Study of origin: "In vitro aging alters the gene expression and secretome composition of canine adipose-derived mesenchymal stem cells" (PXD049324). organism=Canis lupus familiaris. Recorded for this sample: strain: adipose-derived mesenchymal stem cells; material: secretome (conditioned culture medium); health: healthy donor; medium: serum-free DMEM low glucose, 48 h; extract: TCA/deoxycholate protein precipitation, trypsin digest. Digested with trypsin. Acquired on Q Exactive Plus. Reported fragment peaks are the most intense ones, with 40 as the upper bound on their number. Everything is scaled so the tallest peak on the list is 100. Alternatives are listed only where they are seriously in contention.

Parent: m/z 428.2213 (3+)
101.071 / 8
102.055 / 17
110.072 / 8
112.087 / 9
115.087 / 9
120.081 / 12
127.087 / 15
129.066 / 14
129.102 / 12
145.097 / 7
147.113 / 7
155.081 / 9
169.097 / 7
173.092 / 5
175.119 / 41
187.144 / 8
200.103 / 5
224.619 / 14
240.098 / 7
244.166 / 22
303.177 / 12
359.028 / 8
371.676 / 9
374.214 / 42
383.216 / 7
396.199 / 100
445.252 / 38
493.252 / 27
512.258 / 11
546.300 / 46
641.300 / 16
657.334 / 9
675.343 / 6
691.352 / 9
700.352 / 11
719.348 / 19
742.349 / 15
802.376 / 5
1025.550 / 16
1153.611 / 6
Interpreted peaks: 101.071 is imm Q, 102.055 is a1, 112.087 is imm R-NH3, 145.097 is int TA-CO, 155.081 is int TA-H2O, 173.092 is int TA, 175.119 is y1, 200.103 is int AQ, 240.098 is b2-H2O, 303.177 is y2, 374.214 is y3, 396.199 is b3-H2O, 445.252 is y4, 493.252 is b4-H2O, 546.300 is y5, 657.334 is y6-H2O, 675.343 is y6, 719.348 is b6-H2O, 1025.550 is y9, 1153.611 is y10
Best candidate: EQRPPETAAQR (confident, 99%)
Modified residues: none; Calculated monoisotopic mass: 1281.6426 Da; Precursor error: -0.4 ppm; Explained intensity: 66%; Bond coverage: 8 of 10; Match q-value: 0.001; Precursor neutral mass: 1281.642 Da; Order not fixed by the main ion series: R3-P5